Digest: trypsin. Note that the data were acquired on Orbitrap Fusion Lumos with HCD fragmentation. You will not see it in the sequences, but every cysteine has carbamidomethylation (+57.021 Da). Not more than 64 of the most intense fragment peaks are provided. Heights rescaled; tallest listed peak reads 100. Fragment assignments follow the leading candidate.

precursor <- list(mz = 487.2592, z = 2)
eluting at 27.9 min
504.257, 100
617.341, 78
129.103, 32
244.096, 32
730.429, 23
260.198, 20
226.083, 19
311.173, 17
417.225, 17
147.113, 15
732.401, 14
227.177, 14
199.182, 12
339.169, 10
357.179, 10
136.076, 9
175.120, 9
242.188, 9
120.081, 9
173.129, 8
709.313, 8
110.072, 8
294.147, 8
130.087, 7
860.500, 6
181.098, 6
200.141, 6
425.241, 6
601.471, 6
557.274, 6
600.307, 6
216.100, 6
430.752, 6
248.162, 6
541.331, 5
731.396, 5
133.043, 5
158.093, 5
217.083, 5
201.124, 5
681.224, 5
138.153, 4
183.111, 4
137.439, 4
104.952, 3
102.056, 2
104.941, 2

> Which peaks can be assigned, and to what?
175.120 = y1 +R, 417.225 = y4 +GNA, 504.257 = y5 +S, 617.341 = y6 +I, 730.429 = y7 +I, 244.096 = b2 +EN, 357.179 = b3 +I, 158.093 = y1-NH3, 600.307 = y6-NH3, 226.083 = b2-H2O, 339.169 = b3-H2O, 102.056 = a1, 216.100 = a2, 173.129 = int IS-CO, 199.182 = int II-CO, 201.124 = int IS, 227.177 = int II

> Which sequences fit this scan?
ENIISGNAR (98%)

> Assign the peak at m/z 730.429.
Ion: y7. m/z: 730.429. Corresponds to the last 7 residues (IISGNAR), charge 1+.

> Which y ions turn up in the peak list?
y1, y4, y5, y6 and y7.

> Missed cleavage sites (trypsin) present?
Missed cleavages: none.

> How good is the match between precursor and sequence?
Taking 487.2567 as the calculated m/z, the error equals +5.1 ppm.